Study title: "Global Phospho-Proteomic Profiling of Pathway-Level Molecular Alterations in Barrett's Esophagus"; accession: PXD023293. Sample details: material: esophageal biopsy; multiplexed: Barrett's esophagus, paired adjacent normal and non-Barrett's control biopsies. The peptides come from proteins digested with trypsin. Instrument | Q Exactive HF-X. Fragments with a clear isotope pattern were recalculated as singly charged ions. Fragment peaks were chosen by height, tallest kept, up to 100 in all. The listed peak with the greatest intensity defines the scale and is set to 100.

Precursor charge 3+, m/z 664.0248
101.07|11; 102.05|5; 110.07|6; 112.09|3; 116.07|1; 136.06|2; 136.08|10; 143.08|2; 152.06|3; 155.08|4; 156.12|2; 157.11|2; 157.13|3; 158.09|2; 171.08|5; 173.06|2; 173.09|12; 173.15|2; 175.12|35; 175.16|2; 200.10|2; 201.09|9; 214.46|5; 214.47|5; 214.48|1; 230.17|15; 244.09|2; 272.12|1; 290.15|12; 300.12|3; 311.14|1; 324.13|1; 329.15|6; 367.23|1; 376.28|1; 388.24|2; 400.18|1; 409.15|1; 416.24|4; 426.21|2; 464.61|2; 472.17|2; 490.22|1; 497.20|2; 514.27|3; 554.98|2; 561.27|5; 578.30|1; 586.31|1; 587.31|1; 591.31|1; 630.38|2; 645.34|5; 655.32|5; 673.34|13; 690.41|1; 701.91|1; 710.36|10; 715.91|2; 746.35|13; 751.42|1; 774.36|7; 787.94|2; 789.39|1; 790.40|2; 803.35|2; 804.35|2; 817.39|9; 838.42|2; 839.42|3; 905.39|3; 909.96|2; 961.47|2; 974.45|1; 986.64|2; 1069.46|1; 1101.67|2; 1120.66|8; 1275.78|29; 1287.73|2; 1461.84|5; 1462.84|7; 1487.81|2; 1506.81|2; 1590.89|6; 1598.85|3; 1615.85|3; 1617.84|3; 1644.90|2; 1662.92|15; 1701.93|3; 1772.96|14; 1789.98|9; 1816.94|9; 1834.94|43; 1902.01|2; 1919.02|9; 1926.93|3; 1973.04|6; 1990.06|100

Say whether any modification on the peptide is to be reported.
Yes. Modification list: a TMT 6/10/11-plex tag on K8 and a TMT 6/10/11-plex tag on K9.

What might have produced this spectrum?
1) AEQAEADK(tmt)K(tmt)AAEDR [99%]

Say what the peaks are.
m/z 175.12: y1
m/z 290.15: y2
m/z 490.22: y4
m/z 1275.78: y7
m/z 1461.84: y9
m/z 1590.89: y10
m/z 1789.98: y12
m/z 1919.02: y13
m/z 201.09: b2
m/z 329.15: b3
m/z 400.18: b4
m/z 157.11: y1-H2O
m/z 158.09: y1-NH3
m/z 1644.90: y11-NH3
m/z 1772.96: y12-NH3
m/z 1902.01: y13-NH3
m/z 311.14: b3-H2O
m/z 173.09: a2
m/z 1990.06: prec
m/z 272.12: internal AEA
m/z 101.07: immonium Q
m/z 102.05: immonium E
m/z 112.09: immonium R-NH3
m/z 230.17: whole tag
m/z 1462.84: y9 M+1

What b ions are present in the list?
b2, b3 and b4.

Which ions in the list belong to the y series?
y1, y2, y4, y7, y9, y10, y12 and y13.